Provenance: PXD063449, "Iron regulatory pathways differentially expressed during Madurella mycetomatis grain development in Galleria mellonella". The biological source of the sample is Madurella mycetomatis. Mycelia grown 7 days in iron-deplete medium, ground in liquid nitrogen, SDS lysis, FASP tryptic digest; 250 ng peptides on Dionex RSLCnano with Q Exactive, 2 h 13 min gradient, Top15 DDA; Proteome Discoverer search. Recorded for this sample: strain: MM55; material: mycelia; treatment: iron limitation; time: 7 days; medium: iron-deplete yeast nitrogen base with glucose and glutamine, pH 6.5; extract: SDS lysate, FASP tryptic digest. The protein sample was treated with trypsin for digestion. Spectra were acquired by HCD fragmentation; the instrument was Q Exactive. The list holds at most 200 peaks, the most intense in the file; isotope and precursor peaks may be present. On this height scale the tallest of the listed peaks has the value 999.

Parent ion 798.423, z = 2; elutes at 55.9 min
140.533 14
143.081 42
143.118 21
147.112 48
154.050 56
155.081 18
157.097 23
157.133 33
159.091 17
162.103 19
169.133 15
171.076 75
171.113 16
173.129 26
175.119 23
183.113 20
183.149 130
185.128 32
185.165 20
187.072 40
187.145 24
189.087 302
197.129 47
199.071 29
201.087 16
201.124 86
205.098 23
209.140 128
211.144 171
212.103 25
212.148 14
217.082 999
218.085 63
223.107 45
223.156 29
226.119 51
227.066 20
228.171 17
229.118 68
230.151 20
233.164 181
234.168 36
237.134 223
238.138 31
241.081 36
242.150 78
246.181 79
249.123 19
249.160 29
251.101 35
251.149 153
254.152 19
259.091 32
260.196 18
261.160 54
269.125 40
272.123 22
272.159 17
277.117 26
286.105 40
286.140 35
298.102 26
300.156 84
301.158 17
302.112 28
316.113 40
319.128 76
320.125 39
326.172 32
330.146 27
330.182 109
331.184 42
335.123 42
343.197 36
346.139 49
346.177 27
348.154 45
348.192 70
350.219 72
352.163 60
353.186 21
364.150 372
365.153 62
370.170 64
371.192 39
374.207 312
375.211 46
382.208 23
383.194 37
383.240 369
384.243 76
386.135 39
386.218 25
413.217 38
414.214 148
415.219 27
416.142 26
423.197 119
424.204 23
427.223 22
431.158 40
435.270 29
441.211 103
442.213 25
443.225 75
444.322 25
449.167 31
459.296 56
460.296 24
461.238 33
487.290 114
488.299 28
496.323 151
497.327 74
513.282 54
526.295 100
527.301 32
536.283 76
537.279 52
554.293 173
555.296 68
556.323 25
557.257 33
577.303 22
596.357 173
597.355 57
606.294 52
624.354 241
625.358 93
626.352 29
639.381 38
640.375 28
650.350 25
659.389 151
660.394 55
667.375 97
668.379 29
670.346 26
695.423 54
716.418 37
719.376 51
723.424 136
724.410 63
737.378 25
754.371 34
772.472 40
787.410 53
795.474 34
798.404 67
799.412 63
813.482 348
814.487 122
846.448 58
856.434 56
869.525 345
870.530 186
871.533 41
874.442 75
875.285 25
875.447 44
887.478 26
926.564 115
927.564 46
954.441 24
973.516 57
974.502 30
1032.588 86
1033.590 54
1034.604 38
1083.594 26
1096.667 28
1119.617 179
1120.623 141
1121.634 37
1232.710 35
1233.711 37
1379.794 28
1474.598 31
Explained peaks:
147.112: y1 +K
246.181: y2 +V
383.240: y3 +H
496.323: y4 +L
659.389: y5 +Y
772.472: y6 +I
869.525: y7 +P
435.270: y7²⁺
1032.588: y8 +Y
1119.617: y9 +S
1232.710: y10 +I
217.082: b2 +SE
364.150: b3 +F
228.171: y2-H2O
199.071: b2-H2O
346.139: b3-H2O
189.087: a2
330.146: int(SYP-H2O)
330.182: int(FIS-H2O)
348.154: int(SYP)
348.192: int(FIS)
350.219: int(LHV)
374.207: int(YPI)
414.214: int(YLH)
461.238: int(ISYP)
487.290: int(PIYL)
513.282: int(YLHV)
527.301: int(IYLH)
624.354: int(PIYLH)
723.424: int(PIYLHV)
218.085: b2+i
331.184: int(FIS-H2O)+i
365.153: b3+i
375.211: int(YPI)+i
384.243: y3+i
415.219: int(YLH)+i
497.327: y4+i
625.358: int(PIYLH)+i
660.394: y5+i
870.530: y7+i
871.533: y7+2i
1033.590: y8+i
1120.623: y9+i
1121.634: y9+2i
1233.711: y10+i
Peptide candidates:
* SEFISYPIYLHVK | 0.99
Mods: none; Formula: C78H114N16O20; Theoretical neutral mass: 1594.8395 Da; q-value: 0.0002; Precursor neutral mass: 1594.831 Da; Termini: one end was not made by the enzyme